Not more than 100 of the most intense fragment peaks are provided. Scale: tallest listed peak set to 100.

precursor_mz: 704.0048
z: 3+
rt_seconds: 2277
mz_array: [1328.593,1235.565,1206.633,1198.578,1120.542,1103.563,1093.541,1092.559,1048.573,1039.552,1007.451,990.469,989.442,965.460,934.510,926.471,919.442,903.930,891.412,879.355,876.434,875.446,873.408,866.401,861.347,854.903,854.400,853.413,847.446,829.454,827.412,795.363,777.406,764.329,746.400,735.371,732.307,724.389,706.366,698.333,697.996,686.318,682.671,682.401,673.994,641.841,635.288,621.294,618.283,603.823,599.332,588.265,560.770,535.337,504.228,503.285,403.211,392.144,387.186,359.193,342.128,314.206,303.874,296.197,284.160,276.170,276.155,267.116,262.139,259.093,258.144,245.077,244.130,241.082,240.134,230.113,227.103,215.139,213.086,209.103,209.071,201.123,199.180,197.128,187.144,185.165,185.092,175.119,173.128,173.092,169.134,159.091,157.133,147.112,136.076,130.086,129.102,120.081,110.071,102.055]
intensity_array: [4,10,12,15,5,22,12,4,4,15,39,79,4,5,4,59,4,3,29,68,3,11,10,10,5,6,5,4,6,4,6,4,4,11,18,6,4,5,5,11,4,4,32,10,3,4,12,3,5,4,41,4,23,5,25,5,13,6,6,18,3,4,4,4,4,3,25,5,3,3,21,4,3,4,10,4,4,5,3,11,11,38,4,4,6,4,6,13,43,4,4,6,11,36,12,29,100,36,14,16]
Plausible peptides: {"M[+15.9949]RVPVFEDIKDETEEEK": "confident"}
PTMs: oxidation on M1; Precursor error: -0.5 ppm; Explained intensity: 67%; From protein: Nebulette (NEBL, O76041); Species: Homo sapiens; Residues whose order the peaks leave open: M1-R2, P4-V5, T13-E14
Identified fragments: 129.10 y1-H2O | 990.47 b8 | 879.36 y7 | 926.47 b8-CH4SO | 599.33 b5 | 1007.45 y8 | 147.11 y1 | 120.08 imm(F) | 682.67 parent-CH4SO+++ | 130.09 y1-NH3 | 276.16 y2 | 504.23 y8++ | 560.77 y9++ | 1103.56 b9 | 258.14 y2-H2O | 746.40 b6 | 102.06 imm(E) | 1039.55 b9-CH4SO | 403.21 b3 | 635.29 y5 | 875.45 b7 | 698.33 parent-NH3+++ | 764.33 y6 | 1235.57 y10 | 682.40 b6-CH4SO | 392.14 internal-FED | 854.90 y14++ isotope | 387.19 y3-H2O | 847.45 a7 | 861.35 y7-H2O | 618.28 y10++ | 1120.54 y9 | 854.40 y14++ | 535.34 b5-CH4SO | 169.13 internal-VP-CO | 245.08 internal-ED | 241.08 internal-EE-H2O | 853.41 b14++ | 989.44 y8-H2O | 197.13 internal-VP | 588.27 internal-PVFED | 296.20 internal-VPV | 698.00 parent-H2O+++ | 903.93 y15++ | 259.09 internal-EE | 244.13 internal-KD

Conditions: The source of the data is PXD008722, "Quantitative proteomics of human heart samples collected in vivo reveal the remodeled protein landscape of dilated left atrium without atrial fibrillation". Biological source: Homo sapiens. Recorded for this sample: material: right atrium biopsy; clinical group: mitral valve regurgitation; fraction: 4. For digestion, trypsin was used. Acquisition: HCD on Q Exactive.